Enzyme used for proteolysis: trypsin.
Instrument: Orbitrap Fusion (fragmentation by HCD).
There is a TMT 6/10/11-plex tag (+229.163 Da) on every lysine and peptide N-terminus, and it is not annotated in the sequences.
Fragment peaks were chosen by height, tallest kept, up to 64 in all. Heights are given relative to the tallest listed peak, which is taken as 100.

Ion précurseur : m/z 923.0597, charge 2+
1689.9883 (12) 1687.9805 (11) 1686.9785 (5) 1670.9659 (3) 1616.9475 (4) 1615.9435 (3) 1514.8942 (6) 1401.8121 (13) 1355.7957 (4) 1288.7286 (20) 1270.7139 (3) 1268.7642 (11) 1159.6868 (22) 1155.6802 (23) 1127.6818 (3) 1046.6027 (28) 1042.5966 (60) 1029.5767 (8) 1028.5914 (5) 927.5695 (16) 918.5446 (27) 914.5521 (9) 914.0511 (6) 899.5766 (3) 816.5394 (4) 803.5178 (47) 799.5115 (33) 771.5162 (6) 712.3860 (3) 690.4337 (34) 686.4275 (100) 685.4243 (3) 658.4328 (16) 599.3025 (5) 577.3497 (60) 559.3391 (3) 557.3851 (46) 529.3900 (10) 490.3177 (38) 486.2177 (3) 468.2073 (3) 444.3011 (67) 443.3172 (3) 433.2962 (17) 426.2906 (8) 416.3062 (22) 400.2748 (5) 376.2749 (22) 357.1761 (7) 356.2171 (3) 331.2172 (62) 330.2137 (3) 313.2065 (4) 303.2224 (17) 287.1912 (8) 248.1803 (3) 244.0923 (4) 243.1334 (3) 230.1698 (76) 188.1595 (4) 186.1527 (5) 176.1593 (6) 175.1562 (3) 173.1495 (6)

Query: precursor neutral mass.
Subtract 1.00728 from the m/z and multiply the result by 2: 1844.105 Da.

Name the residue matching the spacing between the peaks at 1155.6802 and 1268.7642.
Spacing 113.0840 -> leucine or isoleucine (L/I), residue mass 113.0841.

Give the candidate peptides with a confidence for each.
TIIEIQDLLSGGK [near certain, 99%]

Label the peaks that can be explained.
ion	m/z
tag ion	230.1698
int IE	243.1334
int QD	244.0923
a1	303.2224
b1	331.2172
int IIE	356.2171
int IQD	357.1761
y1	376.2749
a2	416.3062
b2-H2O	426.2906
y2	433.2962
b2	444.3011
int EIQD	486.2177
y3	490.3177
a3	529.3900
b3	557.3851
y4-H2O	559.3391
y4	577.3497
a4	658.4328
b4	686.4275
y5	690.4337
a5	771.5162
b5	799.5115
y6	803.5178
a6	899.5766
precursor-H2O++	914.0511
precursor-NH3++	914.5521
y7	918.5446
b6	927.5695
y8-H2O	1028.5914
y8-NH3	1029.5767
b7	1042.5966
y8	1046.6027
a8	1127.6818
b8	1155.6802
y9	1159.6868
b9	1268.7642
y10-H2O	1270.7139
y10	1288.7286
b10	1355.7957
y11	1401.8121
y12	1514.8942